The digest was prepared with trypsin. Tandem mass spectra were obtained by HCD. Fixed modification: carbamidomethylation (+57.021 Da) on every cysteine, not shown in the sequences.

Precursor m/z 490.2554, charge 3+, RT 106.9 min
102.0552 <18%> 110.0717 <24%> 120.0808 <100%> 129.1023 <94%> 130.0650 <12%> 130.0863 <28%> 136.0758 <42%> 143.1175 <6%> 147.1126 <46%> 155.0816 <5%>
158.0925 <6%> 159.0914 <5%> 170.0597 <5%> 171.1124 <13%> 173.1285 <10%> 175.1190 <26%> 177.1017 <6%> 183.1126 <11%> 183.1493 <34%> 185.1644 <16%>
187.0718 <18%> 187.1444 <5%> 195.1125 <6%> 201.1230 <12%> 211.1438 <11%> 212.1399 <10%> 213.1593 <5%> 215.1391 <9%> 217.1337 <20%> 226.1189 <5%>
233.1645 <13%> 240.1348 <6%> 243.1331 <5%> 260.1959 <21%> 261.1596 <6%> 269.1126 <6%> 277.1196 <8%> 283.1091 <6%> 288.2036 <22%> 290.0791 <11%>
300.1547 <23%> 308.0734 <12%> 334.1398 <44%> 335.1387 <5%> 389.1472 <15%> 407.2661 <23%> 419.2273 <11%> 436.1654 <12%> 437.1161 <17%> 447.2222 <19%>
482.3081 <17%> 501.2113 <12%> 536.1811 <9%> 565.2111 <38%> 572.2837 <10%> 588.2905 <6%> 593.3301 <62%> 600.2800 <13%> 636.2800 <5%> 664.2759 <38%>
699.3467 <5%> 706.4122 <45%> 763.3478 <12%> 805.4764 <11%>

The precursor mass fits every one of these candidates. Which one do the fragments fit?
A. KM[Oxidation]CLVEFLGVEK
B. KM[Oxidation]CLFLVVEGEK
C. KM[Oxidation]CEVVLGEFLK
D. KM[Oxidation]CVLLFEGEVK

C fits best. The counts of b and y ions that match are 2 for A, 2 for B, 11 for C and 2 for D.

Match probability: 0.99
Peak labels: 147.1126 [y1 +K]; 260.1959 [y2 +L]; 407.2661 [y3 +F]; 593.3301 [y5 +GE]; 706.4122 [y6 +L]; 805.4764 [y7 +V]; 436.1654 [b3 +KM[Oxidation]C]; 565.2111 [b4 +E]; 283.1091 [b4²⁺]; 664.2759 [b5 +V]; 763.3478 [b6 +V]; 129.1023 [y1-H2O]; 130.0863 [y1-NH3]; 212.1399 [b2-CH4SO]; 501.2113 [b4-CH4SO]; 600.2800 [b5-CH4SO]; 699.3467 [b6-CH4SO]; 636.2800 [a5]; 300.1547 [internal-LGE]; 334.1398 [internal-GEF]; 389.1472 [internal-CEV]; 437.1161 [internal-M[Oxidation]CE]; 447.2222 [internal-LGEF]; 536.1811 [internal-M[Oxidation]CEV]; 102.0552 [immonium E]; 120.0808 [immonium F]